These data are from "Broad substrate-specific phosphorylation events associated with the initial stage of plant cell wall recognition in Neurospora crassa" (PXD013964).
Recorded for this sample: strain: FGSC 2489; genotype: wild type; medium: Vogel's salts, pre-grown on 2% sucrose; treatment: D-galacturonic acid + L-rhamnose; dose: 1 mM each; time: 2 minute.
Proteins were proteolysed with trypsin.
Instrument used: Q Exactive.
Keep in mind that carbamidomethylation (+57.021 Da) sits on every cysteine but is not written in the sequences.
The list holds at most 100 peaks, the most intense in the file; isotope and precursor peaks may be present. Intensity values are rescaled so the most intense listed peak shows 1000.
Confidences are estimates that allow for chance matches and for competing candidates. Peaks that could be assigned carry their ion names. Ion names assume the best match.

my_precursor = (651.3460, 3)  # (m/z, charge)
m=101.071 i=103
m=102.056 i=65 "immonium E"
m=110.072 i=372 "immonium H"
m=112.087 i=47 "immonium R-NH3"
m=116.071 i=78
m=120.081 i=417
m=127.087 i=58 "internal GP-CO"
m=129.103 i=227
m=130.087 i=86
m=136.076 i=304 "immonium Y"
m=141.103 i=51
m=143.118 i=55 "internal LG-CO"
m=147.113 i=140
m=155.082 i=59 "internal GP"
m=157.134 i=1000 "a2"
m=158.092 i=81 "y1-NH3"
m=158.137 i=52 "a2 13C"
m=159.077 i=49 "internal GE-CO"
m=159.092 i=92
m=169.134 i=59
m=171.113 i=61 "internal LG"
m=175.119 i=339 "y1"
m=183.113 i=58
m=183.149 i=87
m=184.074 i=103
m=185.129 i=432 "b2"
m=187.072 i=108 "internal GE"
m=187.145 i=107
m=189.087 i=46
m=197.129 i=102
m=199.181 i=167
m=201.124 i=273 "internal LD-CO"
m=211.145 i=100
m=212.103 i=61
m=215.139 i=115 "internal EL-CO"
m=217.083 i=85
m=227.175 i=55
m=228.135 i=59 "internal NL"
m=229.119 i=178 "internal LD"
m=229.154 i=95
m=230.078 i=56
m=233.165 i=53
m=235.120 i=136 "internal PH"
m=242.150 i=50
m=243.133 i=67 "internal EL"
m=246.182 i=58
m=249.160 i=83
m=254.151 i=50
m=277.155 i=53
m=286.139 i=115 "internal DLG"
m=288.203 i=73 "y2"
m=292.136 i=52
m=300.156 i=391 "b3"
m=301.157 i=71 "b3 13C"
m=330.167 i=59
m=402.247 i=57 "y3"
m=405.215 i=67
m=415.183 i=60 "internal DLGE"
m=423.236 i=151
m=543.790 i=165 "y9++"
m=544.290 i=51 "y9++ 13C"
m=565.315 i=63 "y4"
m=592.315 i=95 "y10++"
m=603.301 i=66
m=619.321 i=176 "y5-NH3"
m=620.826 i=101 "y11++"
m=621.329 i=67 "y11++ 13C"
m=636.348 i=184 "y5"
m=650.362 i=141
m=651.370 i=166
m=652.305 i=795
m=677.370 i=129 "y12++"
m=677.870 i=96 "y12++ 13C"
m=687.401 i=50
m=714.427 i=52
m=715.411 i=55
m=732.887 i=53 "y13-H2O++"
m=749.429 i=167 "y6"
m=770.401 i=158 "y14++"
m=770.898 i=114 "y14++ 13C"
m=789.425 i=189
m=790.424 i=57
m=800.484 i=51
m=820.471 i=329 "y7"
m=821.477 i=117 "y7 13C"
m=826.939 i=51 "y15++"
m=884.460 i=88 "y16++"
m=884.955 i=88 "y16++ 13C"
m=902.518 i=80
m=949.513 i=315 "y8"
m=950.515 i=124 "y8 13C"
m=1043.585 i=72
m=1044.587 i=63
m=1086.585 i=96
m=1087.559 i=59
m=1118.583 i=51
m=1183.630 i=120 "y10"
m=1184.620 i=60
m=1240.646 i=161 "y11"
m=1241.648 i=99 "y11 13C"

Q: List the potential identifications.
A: ALDLGELGPHEALAYNLR
Match probability: 99%

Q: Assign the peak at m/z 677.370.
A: Ion y12++ is the peak at m/z 677.370: the last 12 residues (LGPHEALAYNLR), charge 2+.

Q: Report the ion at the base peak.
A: For m/z 157.134, the assignment is a2: the first 2 residues (AL), charge 1+, minus CO.

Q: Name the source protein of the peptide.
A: Mitochondrial import receptor subunit tom70 (tom70, P23231), residues 329 to 346.

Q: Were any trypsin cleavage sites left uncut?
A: None present.